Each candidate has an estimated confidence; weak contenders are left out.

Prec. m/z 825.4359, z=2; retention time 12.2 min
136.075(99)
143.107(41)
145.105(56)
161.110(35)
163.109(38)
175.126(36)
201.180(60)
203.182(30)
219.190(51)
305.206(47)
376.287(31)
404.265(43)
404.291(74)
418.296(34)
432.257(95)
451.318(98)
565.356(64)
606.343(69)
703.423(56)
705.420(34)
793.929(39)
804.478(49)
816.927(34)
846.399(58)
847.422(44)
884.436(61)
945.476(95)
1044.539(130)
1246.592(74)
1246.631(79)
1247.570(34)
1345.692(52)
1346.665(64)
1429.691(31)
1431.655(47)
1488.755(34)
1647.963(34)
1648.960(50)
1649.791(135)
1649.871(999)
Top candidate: (itraq8)-VSDVVGNQDAVSR
Estimated confidence: 90%
Precursor error: -6.9 ppm
Intensity explained: 52%
Bond coverage: 5 of 12
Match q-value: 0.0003
Observed mass: 1648.857 Da
Order not shown by the fragments: S2-D3, G6-D9, A10-R13
Peaks accounted for: a1 = 376.287; y4 = 432.257; b3 = 606.343; b4 = 705.420; b5 = 804.478; prec-NH3^2 = 816.927; y8 = 846.399; y9 = 945.476; y10 = 1044.539; y12 = 1246.592; prec = 1649.871

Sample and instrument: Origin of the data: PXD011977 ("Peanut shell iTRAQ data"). Organism: Arachis hypogaea. The protease here was trypsin. The experiment used TripleTOF 5600 as its mass spectrometer.